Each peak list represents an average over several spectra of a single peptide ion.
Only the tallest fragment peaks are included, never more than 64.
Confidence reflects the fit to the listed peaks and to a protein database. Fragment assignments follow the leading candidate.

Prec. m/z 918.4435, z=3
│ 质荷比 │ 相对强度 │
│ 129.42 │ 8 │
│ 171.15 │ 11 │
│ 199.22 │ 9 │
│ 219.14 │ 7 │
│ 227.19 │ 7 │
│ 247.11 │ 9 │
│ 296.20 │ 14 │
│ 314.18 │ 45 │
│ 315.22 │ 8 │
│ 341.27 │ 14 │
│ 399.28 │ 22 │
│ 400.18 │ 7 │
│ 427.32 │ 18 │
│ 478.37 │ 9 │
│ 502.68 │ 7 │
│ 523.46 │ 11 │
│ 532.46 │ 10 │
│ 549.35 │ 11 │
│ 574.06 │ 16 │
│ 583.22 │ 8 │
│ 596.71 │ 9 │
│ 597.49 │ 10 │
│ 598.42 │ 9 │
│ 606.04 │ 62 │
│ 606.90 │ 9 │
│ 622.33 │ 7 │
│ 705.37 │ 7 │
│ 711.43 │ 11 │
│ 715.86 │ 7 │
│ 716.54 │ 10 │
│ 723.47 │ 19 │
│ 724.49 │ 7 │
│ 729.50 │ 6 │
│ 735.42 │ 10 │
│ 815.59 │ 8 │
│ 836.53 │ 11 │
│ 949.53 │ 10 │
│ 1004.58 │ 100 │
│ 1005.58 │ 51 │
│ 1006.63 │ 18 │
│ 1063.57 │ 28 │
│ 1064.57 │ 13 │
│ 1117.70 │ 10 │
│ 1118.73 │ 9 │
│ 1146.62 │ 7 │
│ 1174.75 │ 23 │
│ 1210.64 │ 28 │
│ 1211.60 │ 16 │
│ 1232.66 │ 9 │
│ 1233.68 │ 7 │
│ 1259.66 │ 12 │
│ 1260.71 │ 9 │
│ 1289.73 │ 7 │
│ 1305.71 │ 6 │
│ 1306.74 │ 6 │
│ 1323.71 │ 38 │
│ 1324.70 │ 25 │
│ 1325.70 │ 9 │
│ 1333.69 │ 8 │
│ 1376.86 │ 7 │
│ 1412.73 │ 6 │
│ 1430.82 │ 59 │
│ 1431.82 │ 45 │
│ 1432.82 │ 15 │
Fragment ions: 478.37 is y4, 549.35 is y5, 735.42 is y6, 836.53 is y7, 1004.58 is y9, 1117.70 is y10, 1232.66 is y11, 1333.69 is y12, 1430.82 is y13, 715.86 is y13²⁺, 622.33 is b6, 723.47 is b7, 949.53 is b9, 1063.57 is b10, 532.46 is b10²⁺, 1210.64 is b11, 606.04 is b11²⁺, 1323.71 is b12, 1412.73 is y13-H2O, 705.37 is b7-H2O, 1305.71 is b12-H2O, 1306.74 is b12-NH3, 724.49 is b7 isotope, 1005.58 is y9 isotope, 1064.57 is b10 isotope, 1211.60 is b11 isotope, 1233.68 is y11 isotope, 1324.70 is b12 isotope, 1431.82 is y13 isotope
Assignment: KGTSTM[Oxidation]TPENFLPTDIPATWAAMEK
How sure: very strong
Modifications: oxidation on M6
Order taken from the database: K1-M6, P8-E9, P17-A18, A22-K25

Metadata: Species of origin: Zea mays. Fragmentation was carried out by HCD. Fragment masses are of low resolution, good to about 0.5 m/z.